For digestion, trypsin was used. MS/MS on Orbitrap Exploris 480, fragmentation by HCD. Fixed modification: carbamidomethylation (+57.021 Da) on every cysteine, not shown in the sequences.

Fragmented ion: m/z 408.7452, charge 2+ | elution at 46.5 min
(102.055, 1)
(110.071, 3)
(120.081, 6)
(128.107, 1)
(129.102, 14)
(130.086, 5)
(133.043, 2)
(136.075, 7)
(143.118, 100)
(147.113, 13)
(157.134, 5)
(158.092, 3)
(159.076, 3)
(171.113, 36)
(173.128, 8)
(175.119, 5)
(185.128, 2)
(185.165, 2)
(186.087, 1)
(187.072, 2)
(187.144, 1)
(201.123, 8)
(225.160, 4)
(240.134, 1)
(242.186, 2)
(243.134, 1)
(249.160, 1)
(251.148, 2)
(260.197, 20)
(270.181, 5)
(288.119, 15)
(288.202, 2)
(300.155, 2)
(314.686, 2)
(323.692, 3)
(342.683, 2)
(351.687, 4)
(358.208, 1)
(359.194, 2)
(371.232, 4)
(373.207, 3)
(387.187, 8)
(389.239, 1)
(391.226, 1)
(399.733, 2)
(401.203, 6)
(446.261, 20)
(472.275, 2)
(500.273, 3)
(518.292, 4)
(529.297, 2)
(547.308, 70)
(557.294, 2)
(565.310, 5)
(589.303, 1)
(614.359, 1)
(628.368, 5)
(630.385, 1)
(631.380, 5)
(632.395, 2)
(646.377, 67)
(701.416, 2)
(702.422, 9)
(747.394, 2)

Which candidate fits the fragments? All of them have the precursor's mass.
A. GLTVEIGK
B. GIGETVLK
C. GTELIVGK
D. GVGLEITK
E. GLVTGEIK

Which one? E, GLVTGEIK. Ion types: b and y; matched: 7 for A, 6 for B, 4 for C, 1 for D and 11 for E.

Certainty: 0.99
Labelled peaks: 102.055 is imm. E, 129.102 is y1-H2O, 130.086 is y1-NH3, 143.118 is a2, 147.113 is y1, 159.076 is internal TG, 171.113 is b2, 173.128 is internal VT-CO, 187.072 is internal GE, 201.123 is internal VT, 242.186 is a3, 243.134 is internal EI, 260.197 is y2, 270.181 is b3, 288.119 is internal TGE, 300.155 is internal GEI, 314.686 is y6-H2O²⁺, 323.692 is y6²⁺, 371.232 is b4, 387.187 is internal VTGE, 389.239 is y3, 401.203 is internal TGEI, 446.261 is y4, 529.297 is y5-H2O, 547.308 is y5, 557.294 is b6, 628.368 is y6-H2O, 646.377 is y6